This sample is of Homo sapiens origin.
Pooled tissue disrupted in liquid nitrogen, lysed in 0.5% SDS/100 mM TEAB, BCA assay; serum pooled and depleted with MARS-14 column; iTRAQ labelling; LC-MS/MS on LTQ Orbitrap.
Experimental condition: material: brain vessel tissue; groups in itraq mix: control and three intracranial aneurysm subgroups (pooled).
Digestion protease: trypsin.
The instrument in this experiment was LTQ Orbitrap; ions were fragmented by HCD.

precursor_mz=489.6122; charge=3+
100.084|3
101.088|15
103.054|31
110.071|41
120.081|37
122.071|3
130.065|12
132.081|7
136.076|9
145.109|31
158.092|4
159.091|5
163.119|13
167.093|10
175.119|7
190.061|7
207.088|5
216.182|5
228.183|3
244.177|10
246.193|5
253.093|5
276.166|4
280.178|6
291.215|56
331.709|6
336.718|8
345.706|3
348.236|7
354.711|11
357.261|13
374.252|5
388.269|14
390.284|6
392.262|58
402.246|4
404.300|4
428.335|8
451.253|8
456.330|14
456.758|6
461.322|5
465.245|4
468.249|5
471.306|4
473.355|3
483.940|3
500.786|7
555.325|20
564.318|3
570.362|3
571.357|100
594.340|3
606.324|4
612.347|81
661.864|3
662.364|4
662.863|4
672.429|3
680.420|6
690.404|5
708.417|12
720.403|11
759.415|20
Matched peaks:
291.215,y1 +K(itraq4)
392.262,y2 +T
555.325,y3 +Y
612.347,y4 +G
759.415,y5 +F
244.177,b1 +(itraq4)-V
357.261,b2 +L
456.330,b3 +V
571.357,b4 +D
708.417,b5 +H
354.711,b5²⁺
456.758,b7²⁺ +FG
374.252,y2-H2O
594.340,y4-H2O
690.404,b5-H2O
345.706,b5-H2O²⁺
216.182,a1
428.335,a3
680.420,a5
483.940,p-NH3³⁺
253.093,DH internal
465.245,LVDH internal
110.071,immonium H
120.081,immonium F
136.076,immonium Y
145.109,cleaved tag
Assignment: (itraq4)-VLVDHFGYTK(itraq4) (confidence 99%)
Chemical formula: C64[13C]6H107N15[15N]2O17; Calculated monoisotopic mass: 1465.8173 Da; Intensity explained: 69%; Backbone bonds with an ion: 9 of 9; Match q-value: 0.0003; Protein: Apolipoprotein B-100 (APOB, P04114); Residues: 733-742; Organism: Homo sapiens; Neutral mass: 1465.815 Da; Order not shown by the fragments: none